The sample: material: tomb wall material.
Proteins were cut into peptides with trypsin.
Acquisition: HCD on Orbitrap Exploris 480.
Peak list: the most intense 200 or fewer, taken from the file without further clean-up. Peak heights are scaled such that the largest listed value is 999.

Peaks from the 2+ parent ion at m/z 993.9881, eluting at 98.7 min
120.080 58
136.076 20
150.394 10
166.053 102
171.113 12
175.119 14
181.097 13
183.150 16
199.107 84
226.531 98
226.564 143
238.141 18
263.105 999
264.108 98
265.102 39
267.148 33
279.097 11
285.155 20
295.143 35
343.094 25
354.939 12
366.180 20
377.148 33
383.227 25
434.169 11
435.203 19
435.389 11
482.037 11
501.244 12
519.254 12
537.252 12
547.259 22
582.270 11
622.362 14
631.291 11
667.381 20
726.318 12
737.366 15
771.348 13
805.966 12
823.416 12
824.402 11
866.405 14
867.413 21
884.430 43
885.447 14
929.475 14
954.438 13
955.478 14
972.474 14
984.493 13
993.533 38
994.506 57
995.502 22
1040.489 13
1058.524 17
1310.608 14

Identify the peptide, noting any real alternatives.
FFASFGNLSSPTAILGNPM(ox)
Estimated confidence: 0.99

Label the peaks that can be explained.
[(120.080, "immonium F"), (166.053, "y1"), (171.113, "int. LG"), (199.107, "y2-CH4SO"), (263.105, "y2"), (264.108, "y2 13C"), (267.148, "a2"), (285.155, "int. GNL"), (295.143, "b2"), (366.180, "b3"), (377.148, "y3"), (383.227, "int. PTAI"), (434.169, "y4"), (435.203, "b4-H2O"), (547.259, "y5"), (582.270, "b5-H2O"), (771.348, "b7"), (884.430, "b8"), (929.475, "y9"), (954.438, "b9-NH3"), (1040.489, "b10-H2O"), (1310.608, "b13-NH3")]

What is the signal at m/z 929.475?
m/z: 929.475 | Ion: y9 | Description: the last 9 residues (PTAILGNPM), charge 1+

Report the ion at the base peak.
The ion at m/z 263.105 is y2, corresponding to the last 2 residues (PM), charge 1+.

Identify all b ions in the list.
b2, b3, b7 and b8.

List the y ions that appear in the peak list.
y1, y2, y3, y4, y5 and y9.